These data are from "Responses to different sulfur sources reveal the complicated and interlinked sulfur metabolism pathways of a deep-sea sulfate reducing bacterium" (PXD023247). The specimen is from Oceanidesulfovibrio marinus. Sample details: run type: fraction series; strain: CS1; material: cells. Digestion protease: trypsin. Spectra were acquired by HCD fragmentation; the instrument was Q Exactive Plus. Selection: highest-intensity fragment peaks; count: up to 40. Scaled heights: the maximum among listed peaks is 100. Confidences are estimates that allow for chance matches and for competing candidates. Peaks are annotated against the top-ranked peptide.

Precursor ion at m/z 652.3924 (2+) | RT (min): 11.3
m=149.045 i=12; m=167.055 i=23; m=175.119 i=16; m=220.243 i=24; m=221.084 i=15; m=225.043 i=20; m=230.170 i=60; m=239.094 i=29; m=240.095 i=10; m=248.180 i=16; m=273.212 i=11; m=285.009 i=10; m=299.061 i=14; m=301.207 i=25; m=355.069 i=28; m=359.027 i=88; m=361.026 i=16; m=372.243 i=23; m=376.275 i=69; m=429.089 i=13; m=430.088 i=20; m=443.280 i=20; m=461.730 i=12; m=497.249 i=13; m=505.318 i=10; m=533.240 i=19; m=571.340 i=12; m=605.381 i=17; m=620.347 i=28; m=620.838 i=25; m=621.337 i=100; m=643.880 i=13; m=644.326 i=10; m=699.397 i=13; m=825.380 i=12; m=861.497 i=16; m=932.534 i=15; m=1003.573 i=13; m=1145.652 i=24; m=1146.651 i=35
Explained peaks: tag ion 230.17, a1+ 273.21, b1+ 301.21, b2+ 372.24, y1+ 376.28, b3+ 443.28, b5+ 571.34, y4+ 605.38, precursor-NH3++ 643.88, b6+ 699.40, y7+ 861.50, y8+ 932.53, y9+ 1003.57
What it could be:
* (tmt)-AAAGAQGATK(tmt): 99%
Formula: C50[13C]8H100N14[15N]2O17 | Calculated monoisotopic mass: 1302.7661 Da | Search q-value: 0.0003 | From protein: ABC transporter substrate-binding protein (DQK91_13695, A0A6P1ZF97) | Taxon: Oceanidesulfovibrio marinus | Measured neutral mass: 1302.770 Da | Cleavage: one end was not made by the enzyme | Order not shown by the fragments: G4-A5, G7-T9